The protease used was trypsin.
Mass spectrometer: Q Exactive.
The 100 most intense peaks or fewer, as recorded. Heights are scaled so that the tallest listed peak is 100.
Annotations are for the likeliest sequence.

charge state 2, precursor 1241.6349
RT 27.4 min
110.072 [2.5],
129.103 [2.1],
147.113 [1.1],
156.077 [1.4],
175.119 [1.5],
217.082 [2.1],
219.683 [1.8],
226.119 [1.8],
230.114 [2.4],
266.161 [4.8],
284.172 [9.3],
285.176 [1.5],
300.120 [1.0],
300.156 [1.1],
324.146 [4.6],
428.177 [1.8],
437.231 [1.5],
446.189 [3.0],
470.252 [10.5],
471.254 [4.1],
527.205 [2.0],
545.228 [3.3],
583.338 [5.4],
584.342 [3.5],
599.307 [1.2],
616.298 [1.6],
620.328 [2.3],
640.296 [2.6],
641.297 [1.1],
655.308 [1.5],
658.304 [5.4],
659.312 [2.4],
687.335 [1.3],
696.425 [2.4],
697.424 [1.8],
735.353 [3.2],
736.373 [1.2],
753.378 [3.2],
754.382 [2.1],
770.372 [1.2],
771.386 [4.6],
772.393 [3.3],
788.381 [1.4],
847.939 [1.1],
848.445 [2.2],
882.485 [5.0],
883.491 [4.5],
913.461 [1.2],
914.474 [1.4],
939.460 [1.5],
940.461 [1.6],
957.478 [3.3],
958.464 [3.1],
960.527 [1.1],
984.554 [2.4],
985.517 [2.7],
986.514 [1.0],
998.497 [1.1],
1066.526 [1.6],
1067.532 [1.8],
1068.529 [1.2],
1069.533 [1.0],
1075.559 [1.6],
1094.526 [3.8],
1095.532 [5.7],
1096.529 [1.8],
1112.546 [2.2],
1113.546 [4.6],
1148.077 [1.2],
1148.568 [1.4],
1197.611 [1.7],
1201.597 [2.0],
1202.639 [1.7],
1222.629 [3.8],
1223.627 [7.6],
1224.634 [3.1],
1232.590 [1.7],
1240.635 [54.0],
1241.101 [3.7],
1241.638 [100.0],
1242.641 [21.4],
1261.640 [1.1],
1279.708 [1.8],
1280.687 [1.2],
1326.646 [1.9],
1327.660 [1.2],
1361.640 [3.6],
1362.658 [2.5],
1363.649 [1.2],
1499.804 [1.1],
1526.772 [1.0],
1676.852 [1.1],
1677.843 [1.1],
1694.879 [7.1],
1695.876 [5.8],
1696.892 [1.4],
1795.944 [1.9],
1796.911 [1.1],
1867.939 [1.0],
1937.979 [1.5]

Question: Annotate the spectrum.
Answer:
1694.88 y16
1695.88 y16 13C
1095.53 y10-18
1113.55 y10
735.35 y7
446.19 b4
985.52 y9
110.07 Imm-H
620.33 y6
848.45 y8
129.10 y1-18
217.08 b2
1795.94 y17
1326.65 y12
1096.53 y10-18 13C
428.18 b4-18
940.46 b10-17 13C
616.30 b6
939.46 b10-17
1937.98 y19
1696.89 y16 13C2
788.38 b8
687.34 b7
770.37 b8-18
1327.66 y12 13C
847.94 y16^2+
1677.84 y16-18 13C
1676.85 y16-18
147.11 y1
986.51 y9 13C
1526.77 y14
300.12 b3-18

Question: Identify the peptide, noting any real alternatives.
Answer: TDTQVAATPATVNVQHLN(+0.98)GSTEVK - 0.99

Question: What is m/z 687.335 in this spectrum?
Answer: m/z 687.335 is labelled b7, which refers to the first 7 residues (TDTQVAA), charge 1+.